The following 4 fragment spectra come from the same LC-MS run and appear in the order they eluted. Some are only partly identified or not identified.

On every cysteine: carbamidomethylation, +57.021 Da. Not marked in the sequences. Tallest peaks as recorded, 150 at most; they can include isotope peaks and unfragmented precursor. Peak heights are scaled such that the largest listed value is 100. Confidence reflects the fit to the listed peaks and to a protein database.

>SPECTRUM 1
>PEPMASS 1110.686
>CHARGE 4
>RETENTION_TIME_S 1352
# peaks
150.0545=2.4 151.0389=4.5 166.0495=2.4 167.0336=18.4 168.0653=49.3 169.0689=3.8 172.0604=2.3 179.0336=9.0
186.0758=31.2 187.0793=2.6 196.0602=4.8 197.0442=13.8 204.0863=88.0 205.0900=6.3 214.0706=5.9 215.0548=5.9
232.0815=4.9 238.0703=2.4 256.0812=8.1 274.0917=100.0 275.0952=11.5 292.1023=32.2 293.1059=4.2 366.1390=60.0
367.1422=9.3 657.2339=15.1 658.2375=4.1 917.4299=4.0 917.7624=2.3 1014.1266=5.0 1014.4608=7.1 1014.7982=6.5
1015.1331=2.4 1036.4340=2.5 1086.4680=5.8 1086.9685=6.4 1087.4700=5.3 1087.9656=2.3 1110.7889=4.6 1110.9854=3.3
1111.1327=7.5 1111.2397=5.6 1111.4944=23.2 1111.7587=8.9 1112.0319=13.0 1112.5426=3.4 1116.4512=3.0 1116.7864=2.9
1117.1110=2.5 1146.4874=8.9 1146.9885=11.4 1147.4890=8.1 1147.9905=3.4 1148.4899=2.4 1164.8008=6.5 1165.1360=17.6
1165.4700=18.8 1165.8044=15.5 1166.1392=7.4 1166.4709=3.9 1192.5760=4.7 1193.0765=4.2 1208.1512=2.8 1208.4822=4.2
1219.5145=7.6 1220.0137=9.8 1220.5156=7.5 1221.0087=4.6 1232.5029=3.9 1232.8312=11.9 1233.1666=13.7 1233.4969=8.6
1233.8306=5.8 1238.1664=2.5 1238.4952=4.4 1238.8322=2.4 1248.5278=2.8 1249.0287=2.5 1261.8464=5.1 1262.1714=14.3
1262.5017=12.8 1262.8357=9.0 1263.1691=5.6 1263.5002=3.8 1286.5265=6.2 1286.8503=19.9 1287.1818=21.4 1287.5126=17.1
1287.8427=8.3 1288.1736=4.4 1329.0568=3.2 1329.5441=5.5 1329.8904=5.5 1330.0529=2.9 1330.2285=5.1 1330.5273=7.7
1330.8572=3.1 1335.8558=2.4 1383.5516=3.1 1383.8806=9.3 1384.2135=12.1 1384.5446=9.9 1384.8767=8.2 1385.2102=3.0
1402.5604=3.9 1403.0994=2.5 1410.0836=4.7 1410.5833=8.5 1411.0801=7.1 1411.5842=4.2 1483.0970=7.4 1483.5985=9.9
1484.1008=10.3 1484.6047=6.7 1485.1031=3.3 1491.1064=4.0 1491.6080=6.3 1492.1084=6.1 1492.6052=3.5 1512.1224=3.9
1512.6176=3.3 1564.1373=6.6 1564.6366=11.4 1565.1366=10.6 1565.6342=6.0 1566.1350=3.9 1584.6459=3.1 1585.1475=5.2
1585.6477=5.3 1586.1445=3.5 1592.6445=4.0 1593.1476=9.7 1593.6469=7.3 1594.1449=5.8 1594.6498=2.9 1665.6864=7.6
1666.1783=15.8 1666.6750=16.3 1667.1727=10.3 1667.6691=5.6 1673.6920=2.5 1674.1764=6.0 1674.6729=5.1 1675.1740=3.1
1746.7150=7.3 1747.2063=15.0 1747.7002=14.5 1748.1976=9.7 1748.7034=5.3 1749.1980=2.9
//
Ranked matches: no peptide assigned

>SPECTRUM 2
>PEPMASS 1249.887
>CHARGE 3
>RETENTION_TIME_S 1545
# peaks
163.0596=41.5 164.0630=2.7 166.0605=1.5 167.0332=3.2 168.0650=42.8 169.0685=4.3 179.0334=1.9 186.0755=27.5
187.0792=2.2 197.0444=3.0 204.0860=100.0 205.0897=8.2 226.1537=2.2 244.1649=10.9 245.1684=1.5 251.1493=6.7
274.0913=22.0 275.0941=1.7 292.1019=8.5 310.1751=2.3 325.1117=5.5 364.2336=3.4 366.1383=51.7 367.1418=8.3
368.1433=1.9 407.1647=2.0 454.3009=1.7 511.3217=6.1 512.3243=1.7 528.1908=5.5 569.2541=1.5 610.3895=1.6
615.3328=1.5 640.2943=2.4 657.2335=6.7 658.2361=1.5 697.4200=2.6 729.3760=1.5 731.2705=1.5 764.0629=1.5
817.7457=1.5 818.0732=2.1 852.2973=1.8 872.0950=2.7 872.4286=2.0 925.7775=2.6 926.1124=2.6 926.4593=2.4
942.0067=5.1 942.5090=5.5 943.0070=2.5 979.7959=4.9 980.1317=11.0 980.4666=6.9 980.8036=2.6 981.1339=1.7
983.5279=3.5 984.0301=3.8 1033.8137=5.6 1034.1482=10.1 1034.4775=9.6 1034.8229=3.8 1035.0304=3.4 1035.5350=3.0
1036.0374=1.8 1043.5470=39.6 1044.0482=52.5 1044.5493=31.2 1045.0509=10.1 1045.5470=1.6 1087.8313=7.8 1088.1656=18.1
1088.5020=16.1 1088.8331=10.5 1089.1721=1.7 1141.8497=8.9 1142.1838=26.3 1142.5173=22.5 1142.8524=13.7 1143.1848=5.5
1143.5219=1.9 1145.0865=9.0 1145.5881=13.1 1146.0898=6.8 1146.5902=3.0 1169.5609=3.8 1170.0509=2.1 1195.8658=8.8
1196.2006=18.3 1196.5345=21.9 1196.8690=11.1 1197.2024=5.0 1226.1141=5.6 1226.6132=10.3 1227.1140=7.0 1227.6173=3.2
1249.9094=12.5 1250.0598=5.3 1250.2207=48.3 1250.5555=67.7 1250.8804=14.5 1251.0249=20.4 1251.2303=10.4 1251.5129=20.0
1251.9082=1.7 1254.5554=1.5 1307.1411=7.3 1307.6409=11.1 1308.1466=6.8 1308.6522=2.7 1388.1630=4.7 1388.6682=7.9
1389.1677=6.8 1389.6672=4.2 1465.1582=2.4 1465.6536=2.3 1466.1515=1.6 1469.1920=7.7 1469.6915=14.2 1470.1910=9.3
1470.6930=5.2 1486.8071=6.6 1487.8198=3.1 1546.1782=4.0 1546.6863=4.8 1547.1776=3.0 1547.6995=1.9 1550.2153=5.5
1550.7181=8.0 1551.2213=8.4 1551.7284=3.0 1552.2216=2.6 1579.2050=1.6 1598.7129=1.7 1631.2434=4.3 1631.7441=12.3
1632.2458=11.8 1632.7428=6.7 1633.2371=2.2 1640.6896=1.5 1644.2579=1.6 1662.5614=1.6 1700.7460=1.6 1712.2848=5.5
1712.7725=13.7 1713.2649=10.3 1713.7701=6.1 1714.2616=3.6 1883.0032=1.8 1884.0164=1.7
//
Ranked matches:
1) LHINHNNLTESVGPLPK plus an N-glycan near 1865 Da; its composition is open	strong, 90%
Matched peaks: ox HexNAc-2H2O (168.07), ox HexNAc-2H2O+i (169.07), ox HexNAc-H2O (186.08), ox HexNAc-H2O+i (187.08), ox HexNAc (204.09), ox HexNAc+i (205.09), y2-H2O (226.15), y2 (244.16), y2+i (245.17), b2 (251.15), b3 (364.23), ox HexHexNAc (366.14), ox HexHexNAc+i (367.14), ox HexHexNAc+2i (368.14), y4 (454.30), y5 (511.32), y5+i (512.32), ox Hex2HexNAc (528.19), y6 (610.39), b5 (615.33), y7 (697.42), b6 (729.38), Y3^3 (817.75), Y3^3+i (818.07), Y5^3 (925.78), Y5^3+i (926.11), Y0^2 (942.01), Y0^2+i (942.51), Y0^2+2i (943.01), Y1^2 (1043.55), Y1^2+i (1044.05), Y1^2+2i (1044.55), Y1^2+3i (1045.05), Y2^2 (1145.09), Y2^2+i (1145.59), Y2^2+2i (1146.09), Y2^2+3i (1146.59), b10-NH3 (1169.56), Y3^2 (1226.11), Y3^2+i (1226.61), Y3^2+2i (1227.11), Y3^2+3i (1227.62), Y4^2 (1307.14), Y4^2+i (1307.64), Y4^2+2i (1308.15), Y4^2+3i (1308.65), Y5^2 (1388.16), Y5^2+i (1388.67), Y5^2+2i (1389.17), Y5^2+3i (1389.67), Y0 (1883.00), Y0+i (1884.02)

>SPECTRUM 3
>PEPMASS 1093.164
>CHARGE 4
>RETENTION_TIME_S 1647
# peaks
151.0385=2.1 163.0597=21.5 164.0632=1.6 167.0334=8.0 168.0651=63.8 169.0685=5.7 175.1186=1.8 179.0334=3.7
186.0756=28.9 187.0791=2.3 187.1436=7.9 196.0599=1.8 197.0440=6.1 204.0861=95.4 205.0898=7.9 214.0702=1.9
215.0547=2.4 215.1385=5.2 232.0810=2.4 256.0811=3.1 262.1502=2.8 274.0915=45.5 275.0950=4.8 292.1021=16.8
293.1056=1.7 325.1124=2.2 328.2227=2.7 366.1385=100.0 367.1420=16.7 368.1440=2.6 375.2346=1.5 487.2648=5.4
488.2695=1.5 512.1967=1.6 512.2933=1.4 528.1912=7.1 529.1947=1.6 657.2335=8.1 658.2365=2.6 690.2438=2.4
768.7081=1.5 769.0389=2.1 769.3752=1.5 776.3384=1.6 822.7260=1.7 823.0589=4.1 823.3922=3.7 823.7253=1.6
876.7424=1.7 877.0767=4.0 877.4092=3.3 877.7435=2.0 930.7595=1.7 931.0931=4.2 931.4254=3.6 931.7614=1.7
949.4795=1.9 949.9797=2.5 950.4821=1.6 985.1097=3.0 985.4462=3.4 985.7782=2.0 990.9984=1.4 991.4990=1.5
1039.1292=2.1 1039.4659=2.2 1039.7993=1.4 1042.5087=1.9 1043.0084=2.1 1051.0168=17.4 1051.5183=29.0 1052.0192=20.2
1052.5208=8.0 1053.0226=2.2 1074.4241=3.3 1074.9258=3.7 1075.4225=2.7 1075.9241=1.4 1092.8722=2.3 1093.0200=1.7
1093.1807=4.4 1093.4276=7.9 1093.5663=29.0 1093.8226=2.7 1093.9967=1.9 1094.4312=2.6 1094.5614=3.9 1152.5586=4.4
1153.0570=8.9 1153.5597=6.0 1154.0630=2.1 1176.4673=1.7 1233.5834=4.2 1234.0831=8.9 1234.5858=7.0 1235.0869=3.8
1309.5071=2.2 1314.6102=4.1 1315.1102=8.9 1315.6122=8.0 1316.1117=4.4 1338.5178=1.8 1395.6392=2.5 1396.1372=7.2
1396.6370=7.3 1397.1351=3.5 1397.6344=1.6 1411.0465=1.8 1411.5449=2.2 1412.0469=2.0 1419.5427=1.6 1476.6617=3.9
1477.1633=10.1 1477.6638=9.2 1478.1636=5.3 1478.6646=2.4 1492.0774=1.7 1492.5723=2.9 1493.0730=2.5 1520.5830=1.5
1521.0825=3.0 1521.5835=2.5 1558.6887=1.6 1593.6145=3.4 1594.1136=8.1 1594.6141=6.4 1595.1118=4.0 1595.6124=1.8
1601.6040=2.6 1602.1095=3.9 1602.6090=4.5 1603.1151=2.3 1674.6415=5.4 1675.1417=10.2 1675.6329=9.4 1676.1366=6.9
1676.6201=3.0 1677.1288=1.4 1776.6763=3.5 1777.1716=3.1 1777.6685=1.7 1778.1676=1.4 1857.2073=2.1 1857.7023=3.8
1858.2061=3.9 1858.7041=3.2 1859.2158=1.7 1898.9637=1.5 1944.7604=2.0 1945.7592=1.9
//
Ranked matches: no confident match

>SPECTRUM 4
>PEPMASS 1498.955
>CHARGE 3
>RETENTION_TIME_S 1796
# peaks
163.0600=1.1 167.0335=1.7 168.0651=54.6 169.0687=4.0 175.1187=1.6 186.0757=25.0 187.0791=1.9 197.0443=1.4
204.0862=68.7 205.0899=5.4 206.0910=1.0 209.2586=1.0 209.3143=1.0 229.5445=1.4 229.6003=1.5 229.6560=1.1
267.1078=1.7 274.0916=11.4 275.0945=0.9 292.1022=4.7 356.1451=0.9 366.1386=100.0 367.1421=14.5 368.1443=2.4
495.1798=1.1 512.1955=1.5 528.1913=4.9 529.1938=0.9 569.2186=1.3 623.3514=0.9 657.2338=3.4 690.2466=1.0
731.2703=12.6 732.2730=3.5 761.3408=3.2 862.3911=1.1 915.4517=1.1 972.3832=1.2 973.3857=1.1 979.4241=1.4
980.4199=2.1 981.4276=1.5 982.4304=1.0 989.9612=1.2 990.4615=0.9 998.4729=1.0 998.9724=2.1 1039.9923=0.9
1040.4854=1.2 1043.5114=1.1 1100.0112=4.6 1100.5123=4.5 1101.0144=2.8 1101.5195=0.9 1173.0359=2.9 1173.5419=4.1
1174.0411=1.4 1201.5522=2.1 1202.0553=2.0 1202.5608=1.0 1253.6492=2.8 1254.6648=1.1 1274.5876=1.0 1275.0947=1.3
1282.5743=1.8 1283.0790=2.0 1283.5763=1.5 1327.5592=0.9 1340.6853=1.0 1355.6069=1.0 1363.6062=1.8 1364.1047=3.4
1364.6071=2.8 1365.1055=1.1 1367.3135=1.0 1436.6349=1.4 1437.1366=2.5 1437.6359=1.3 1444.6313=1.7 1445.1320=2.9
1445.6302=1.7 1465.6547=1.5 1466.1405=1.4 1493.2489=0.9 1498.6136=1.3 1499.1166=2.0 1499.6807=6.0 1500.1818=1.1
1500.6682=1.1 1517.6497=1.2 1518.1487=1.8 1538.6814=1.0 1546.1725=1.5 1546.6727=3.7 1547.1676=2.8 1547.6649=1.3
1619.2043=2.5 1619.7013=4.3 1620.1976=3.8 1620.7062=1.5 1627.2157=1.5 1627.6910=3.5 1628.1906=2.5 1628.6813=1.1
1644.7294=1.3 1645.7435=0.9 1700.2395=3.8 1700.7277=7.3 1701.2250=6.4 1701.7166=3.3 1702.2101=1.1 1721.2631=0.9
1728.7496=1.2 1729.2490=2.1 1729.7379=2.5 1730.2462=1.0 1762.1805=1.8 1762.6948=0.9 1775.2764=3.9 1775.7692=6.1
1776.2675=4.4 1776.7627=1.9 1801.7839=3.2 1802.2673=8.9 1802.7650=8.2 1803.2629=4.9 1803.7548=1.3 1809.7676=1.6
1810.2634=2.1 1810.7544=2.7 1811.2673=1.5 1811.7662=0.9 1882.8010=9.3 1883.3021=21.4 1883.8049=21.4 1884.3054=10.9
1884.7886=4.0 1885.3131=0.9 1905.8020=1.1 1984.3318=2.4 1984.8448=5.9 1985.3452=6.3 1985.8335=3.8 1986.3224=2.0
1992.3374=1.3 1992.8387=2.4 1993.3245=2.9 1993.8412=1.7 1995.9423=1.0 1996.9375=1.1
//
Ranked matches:
1) HENTSSSPIQYEFSLTR with an N-glycan of about 2499 Da, composition not settled	strong, 90%
Matched peaks: ox HexNAc-2H2O (168.07), ox HexNAc-2H2O+i (169.07), y1 (175.12), ox HexNAc-H2O (186.08), ox HexNAc-H2O+i (187.08), ox HexNAc (204.09), ox HexNAc+i (205.09), ox HexNAc+2i (206.09), b2 (267.11), ox HexHexNAc (366.14), ox HexHexNAc+i (367.14), ox HexHexNAc+2i (368.14), ox HexHexNAcFuc (512.20), ox Hex2HexNAc (528.19), ox Hex2HexNAc+i (529.19), y7 (915.45), Y0^2 (998.47), Y0^2+i (998.97), y8 (1043.51), Y1^2 (1100.01), Y1^2+i (1100.51), Y1^2+2i (1101.01), Y1^2+3i (1101.52), Y1+Fuc^2 (1173.04), Y1+Fuc^2+i (1173.54), Y1+Fuc^2+2i (1174.04), Y2^2 (1201.55), Y2^2+i (1202.06), Y2^2+2i (1202.56), y10 (1253.65), Y2+Fuc^2 (1274.59), Y2+Fuc^2+i (1275.09), Y3^2 (1282.57), Y3^2+i (1283.08), Y3^2+2i (1283.58), y11 (1340.69), Y4^2 (1363.61), Y4^2+i (1364.10), Y4^2+2i (1364.61), Y4^2+3i (1365.11), Y5^2 (1444.63), Y5^2+i (1445.13), Y5^2+2i (1445.63), Y0 (1995.94), Y0+i (1996.94)

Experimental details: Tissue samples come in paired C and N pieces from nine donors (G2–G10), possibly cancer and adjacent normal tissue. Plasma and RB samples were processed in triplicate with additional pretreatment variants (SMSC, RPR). Proteolytic enzyme: trypsin. Peptide fragmentation: HCD.